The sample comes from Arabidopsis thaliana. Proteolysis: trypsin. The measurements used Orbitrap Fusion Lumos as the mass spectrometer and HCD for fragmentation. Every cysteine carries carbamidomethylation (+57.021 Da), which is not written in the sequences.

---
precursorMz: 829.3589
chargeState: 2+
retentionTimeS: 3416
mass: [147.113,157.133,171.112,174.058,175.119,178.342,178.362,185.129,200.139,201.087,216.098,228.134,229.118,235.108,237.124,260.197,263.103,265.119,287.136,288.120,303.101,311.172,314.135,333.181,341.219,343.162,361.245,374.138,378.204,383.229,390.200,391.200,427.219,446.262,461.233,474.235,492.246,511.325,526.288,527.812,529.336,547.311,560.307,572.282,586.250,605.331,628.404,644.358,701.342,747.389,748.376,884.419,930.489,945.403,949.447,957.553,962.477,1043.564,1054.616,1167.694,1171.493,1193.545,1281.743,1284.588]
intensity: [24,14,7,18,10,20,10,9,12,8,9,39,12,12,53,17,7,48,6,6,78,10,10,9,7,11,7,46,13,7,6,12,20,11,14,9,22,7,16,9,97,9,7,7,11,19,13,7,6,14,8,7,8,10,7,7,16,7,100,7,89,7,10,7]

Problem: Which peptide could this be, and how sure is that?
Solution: {"(+42.01)-MEALPEDEEYSFR": "confident, 99%"}

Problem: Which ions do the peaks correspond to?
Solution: 175.119 y1 +R | 572.282 y4 +YSF | 945.403 y7 +DEE | 1171.493 y9 +PE | 586.250 y9²⁺ | 174.058 b1 +(+42.01)-M | 303.101 b2 +E | 374.138 b3 +A

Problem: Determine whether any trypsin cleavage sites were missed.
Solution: No, none.